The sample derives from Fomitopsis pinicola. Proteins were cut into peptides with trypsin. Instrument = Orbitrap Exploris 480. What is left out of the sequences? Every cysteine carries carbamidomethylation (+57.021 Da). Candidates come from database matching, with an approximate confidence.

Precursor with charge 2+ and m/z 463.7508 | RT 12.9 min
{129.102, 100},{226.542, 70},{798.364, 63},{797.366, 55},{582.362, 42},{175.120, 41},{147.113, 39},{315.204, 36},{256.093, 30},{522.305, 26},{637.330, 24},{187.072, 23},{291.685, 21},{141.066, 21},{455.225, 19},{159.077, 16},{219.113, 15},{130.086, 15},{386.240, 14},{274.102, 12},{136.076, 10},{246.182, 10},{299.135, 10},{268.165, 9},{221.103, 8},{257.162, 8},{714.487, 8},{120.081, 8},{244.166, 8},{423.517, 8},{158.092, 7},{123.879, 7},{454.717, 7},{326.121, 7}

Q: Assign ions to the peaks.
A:
147.113	y1
315.204	y3
386.240	y4
582.362	y6
291.685	y6^2+
187.072	b2
274.102	b3
129.102	y1-18
130.086	y1-17
256.093	b3-18
159.077	a2
268.165	int APV

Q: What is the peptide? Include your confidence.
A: ADSAPVAPAK
Match probability: 0.99
Runners-up: none

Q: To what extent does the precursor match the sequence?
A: Theoretical m/z = 463.7507, thus error = +0.2 ppm.

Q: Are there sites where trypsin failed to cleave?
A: It has none.